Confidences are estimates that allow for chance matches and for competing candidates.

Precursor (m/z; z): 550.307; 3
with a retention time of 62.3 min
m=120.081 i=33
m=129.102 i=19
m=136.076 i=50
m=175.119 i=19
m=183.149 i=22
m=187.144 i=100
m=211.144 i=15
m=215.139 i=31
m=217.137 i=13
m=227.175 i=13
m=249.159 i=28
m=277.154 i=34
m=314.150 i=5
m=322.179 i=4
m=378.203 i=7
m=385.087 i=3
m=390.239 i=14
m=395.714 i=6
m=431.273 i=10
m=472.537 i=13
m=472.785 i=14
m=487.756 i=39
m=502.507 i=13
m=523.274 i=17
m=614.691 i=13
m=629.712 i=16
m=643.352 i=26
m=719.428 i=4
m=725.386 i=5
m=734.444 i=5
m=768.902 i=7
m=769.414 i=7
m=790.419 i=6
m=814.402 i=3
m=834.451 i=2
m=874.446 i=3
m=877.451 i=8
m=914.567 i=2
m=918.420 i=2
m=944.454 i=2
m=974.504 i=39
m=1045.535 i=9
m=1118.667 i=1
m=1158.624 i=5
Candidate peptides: {"TLYLLAPSFPDKQR": "very high, 99%"}
Protein's organism: Mus musculus | Observed mass: 1647.899 Da
Peak labels:
m=120.081 i=33 "Imm-F"
m=129.102 i=19 "?"
m=136.076 i=50 "Imm-Y"
m=175.119 i=19 "y_1"
m=183.149 i=22 "?"
m=187.144 i=100 "a_2"
m=211.144 i=15 "?"
m=215.139 i=31 "b_2"
m=217.137 i=13 "?"
m=227.175 i=13 "int LL"
m=249.159 i=28 "int LY-28"
m=277.154 i=34 "int LY"
m=314.150 i=5 "?"
m=322.179 i=4 "y_5^2"
m=378.203 i=7 "b_3"
m=385.087 i=3 "?"
m=390.239 i=14 "int LYL"
m=395.714 i=6 "y_6^2"
m=431.273 i=10 "y_3"
m=472.537 i=13 "?"
m=472.785 i=14 "?"
m=487.756 i=39 "y_8^2"
m=502.507 i=13 "?"
m=523.274 i=17 "y_9^2"
m=614.691 i=13 "?"
m=629.712 i=16 "?"
m=643.352 i=26 "y_5"
m=719.428 i=4 "?"
m=725.386 i=5 "?"
m=734.444 i=5 "?"
m=768.902 i=7 "?"
m=769.414 i=7 "?"
m=790.419 i=6 "y_6"
m=814.402 i=3 "?"
m=834.451 i=2 "?"
m=874.446 i=3 "?"
m=877.451 i=8 "y_7"
m=914.567 i=2 "?"
m=918.420 i=2 "?"
m=944.454 i=2 "?"
m=974.504 i=39 "y_8"
m=1045.535 i=9 "y_9"
m=1118.667 i=1 "?"
m=1158.624 i=5 "y_10"

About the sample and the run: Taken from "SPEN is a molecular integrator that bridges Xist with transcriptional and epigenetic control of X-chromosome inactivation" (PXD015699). Source species: Mus musculus. Digestion enzyme: trypsin. Instrument = Q Exactive HF-X; fragmentation = HCD.